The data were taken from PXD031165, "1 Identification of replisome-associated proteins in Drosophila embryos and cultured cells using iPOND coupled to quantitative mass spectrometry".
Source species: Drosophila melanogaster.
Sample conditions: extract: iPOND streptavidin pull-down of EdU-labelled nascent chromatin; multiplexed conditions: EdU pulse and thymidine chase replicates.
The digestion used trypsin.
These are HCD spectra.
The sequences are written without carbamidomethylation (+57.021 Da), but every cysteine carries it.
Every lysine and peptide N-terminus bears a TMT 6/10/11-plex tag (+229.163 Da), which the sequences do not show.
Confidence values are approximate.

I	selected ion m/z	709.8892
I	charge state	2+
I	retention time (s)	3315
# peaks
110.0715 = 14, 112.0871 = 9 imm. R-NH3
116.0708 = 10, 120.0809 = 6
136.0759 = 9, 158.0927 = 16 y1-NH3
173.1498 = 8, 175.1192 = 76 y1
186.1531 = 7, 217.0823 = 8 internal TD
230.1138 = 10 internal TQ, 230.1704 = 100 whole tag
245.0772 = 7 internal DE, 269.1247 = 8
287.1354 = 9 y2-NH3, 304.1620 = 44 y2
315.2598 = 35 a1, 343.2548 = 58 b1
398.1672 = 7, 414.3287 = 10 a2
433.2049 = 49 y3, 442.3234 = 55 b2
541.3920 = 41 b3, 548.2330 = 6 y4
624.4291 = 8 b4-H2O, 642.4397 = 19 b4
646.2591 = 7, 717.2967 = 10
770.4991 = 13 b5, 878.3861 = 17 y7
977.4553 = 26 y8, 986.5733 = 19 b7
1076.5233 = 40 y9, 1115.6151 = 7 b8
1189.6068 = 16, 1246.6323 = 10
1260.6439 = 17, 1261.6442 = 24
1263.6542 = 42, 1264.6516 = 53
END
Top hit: LVVTQTDEER
P(correct): 99%
Modifications: only the fixed ones | Chemical formula: C57[13C]4H104N15[15N]O22 | Mass error: +1.6 ppm | Explained intensity: 73% | Bond coverage: 9 of 9 | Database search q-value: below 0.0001 | Protein's organism: Drosophila melanogaster | Observed mass: 1417.764 Da